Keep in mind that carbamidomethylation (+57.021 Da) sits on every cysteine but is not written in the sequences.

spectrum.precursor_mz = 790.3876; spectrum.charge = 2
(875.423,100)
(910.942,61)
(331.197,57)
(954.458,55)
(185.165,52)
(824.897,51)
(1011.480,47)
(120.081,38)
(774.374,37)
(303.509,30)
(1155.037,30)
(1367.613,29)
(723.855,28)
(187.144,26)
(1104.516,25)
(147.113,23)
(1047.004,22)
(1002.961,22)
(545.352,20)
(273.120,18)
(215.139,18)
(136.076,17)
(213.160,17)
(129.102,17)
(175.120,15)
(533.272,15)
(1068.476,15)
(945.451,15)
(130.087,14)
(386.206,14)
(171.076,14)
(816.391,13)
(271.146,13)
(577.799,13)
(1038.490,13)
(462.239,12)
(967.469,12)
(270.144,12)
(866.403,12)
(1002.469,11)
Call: VIDGNNGMFVAMPSK, probability 0.90
PTMs: none
Elemental formula: C68H110N18O21S2
Precursor error: +4.6 ppm
Intensity explained: 27%
Bonds covered: 6 of 14
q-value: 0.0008
Neutral mass: 1578.761 Da
Annotated peaks:
120.081 immonium F
129.102 y_1-H2O
130.087 y_1-NH3
147.113 y_1
185.165 a_2
213.160 b_2
331.197 y_3
462.239 y_4
533.272 y_5
967.469 y_9
1367.613 y_13

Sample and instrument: Source organism: Cohnella sp. The sample: strain: 56 VKM B-36720; genome: JAZDQE000000000; material: culture supernatant (secretome); extract: in-gel tryptic digest. Proteins were subjected to digestion with trypsin. Mass spectrometer: Q Exactive HF. Fragmentation method: HCD.